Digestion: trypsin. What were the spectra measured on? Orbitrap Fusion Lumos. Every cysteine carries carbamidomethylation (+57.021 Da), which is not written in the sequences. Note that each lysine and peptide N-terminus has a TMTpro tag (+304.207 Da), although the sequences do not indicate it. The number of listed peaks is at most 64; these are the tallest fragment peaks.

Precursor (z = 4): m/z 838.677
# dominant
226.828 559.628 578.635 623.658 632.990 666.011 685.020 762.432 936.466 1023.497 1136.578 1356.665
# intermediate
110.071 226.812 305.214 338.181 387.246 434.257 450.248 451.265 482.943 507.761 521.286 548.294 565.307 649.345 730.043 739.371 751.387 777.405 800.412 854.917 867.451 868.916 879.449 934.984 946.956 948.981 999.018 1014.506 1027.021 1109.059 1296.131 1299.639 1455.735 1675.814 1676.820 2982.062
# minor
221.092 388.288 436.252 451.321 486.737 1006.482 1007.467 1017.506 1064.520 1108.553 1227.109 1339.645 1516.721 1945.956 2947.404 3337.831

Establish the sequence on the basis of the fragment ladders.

Taking the precursor at m/z 838.677 with its charge of 4+, we get a neutral mass of 3350.679 Da.

With water plus a proton (19.018) as the starting point, the y ladder from the C-terminus reads:
y2 338.181: +319.163 = tentatively R + Y, order unknown
y3 451.265: +113.084 = L/I
y4 565.307: +114.042 = N
y5 751.387: +186.080 = W
y6 879.449: +128.062 = Q
y7 936.466: +57.017 = G
y8 1023.497: +87.031 = S
y9 1136.578: +113.081 = L/I
y10 1299.639: +163.061 = Y
y11 1356.665: +57.026 = G
y12 1455.735: +99.070 = V
y14 1675.814: +220.079 = tentatively G + Y, order unknown
Taking the last y ion from MH+ leaves 1675.87 = an open gap

b ions read from the N-terminal end; the starting point is a proton (1.007):
b1 434.257: +433.250 = E with the terminal +304.21
b2 548.294: +114.037 = N
b3 649.345: +101.051 = T
b4 762.432: +113.087 = L/I
b6 1014.506: +252.074 = tentatively D + H, order unknown

Across the two ladders, b 1014.506 to the complement of y 1675.814: 662.37 = an open gap

From these steps alone: ENTL[gap 252.074][gap 662.37][gap 220.079]VGYLSGQWNL[gap 319.163]. L = Leu or Ile.

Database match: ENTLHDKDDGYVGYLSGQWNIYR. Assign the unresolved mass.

HD accounts for the 252.074 gap (calc. 252.086).
K[+304.2071]DD accounts for the 662.37 gap (calc. 662.356).
GY accounts for the 220.079 gap (calc. 220.085).
YR accounts for the 319.163 gap (calc. 319.164).
Total: 3350.682 Da calculated, 3350.679 Da from the precursor.

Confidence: confident
Annotation:
110.071,Imm-H
221.092,internal-GY
305.214,whole tag
338.181,y2
434.257,b1
450.248,b5 2+
451.265,y3
482.943,b7 3+
507.761,b6 2+
521.286,b8 3+
548.294,b2
559.628,b9 3+
565.307,y4
578.635,b10 3+
632.990,b11 3+
649.345,b3
666.011,b12 3+
685.020,b13 3+
739.371,b14 3+
751.387,y5
762.432,b4
867.451,b10 2+
879.449,y6
936.466,y7
948.981,b11 2+
1014.506,b6
1023.497,y8
1027.021,b13 2+
1108.553,b14 2+
1109.059,b14 2+ isotope
1136.578,y9
1227.109,y18 2+
1299.639,y10
1339.645,y11-NH3
1356.665,y11
1455.735,y12
1675.814,y14
1676.820,y14 isotope